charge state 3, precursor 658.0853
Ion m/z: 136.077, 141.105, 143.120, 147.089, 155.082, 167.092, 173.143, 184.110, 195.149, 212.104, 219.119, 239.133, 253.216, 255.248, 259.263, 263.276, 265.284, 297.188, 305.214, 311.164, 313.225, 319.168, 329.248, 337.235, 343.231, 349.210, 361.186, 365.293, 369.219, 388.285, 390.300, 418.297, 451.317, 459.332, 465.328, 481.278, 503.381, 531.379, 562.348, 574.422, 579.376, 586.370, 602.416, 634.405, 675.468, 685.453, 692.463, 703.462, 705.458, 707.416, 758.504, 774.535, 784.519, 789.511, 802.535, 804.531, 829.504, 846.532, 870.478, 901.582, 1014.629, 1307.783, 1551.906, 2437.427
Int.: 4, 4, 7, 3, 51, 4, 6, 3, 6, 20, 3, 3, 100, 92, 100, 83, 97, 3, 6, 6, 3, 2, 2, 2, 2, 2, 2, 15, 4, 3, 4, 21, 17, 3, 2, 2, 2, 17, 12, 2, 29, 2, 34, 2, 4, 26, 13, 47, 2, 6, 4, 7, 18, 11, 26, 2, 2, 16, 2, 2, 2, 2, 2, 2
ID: [TMTpro]-LLATVPGGLGPIQK[TMTpro] (prob. 99%)
Modified residues: a TMTpro tag on the N-terminus and a TMTpro tag on K14
Molecular formula: C79[13C]14H160N18[15N]4O23
Error: -1.9 ppm
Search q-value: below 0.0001
Order not fixed by the main ion series: P6-L9
Interpreted peaks:
703.462,b4
602.416,b3
579.376,y2
802.535,b5
685.453,b4-H2O
418.297,b1
212.104,int. PGG
784.519,b5-H2O
451.317,y1
531.379,b2
846.532,y5
692.463,y3
562.348,y2-NH3
789.511,y4
774.535,a5
305.214,whole tag
390.300,a1
675.468,a4
503.381,a2
574.422,a3
829.504,y5-NH3

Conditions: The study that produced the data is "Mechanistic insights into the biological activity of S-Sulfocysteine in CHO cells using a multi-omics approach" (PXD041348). Taxonomy: Cricetulus griseus. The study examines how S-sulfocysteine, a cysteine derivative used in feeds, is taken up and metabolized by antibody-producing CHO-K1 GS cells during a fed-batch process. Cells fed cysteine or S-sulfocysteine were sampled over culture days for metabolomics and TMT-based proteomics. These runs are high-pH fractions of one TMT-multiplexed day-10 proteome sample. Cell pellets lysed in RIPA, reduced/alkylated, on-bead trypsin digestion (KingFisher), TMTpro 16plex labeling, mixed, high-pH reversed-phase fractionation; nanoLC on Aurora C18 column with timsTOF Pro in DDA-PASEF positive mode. The sample: run type: fraction series; strain: CHO-K1 GS; material: cells; extract: tryptic peptides, high pH reversed-phase fraction; fraction: fraction 4. Digestion of the proteins employed trypsin. Data acquired on timsTOF Pro.